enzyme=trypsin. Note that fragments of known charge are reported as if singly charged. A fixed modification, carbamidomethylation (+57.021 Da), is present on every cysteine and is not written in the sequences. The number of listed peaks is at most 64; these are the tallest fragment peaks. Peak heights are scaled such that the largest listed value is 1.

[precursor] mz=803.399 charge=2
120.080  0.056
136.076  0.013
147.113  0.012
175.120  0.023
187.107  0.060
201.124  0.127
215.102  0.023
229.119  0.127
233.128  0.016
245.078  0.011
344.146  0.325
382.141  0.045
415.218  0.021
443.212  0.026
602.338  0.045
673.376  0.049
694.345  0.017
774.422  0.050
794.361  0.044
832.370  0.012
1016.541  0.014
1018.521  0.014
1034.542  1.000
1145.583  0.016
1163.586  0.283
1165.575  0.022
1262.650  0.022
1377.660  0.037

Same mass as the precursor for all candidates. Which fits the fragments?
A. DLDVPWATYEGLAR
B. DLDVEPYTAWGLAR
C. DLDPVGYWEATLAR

B; DLDVEPYTAWGLAR. How many b and y ions does each candidate match? 7 for A, 12 for B and 5 for C.

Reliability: 99%
Fragment annotation: y1 (175.120) | y5 (602.338) | y6 (673.376) | y7 (774.422) | y9 (1034.542) | y10 (1163.586) | y11 (1262.650) | y12 (1377.660) | b2 (229.119) | b3 (344.146) | b4 (443.212) | b7 (832.370) | y9-H2O (1016.541) | y10-H2O (1145.583) | a2 (201.124) | a4 (415.218) | DV-CO internal (187.107) | DV internal (215.102) | immonium Y (136.076)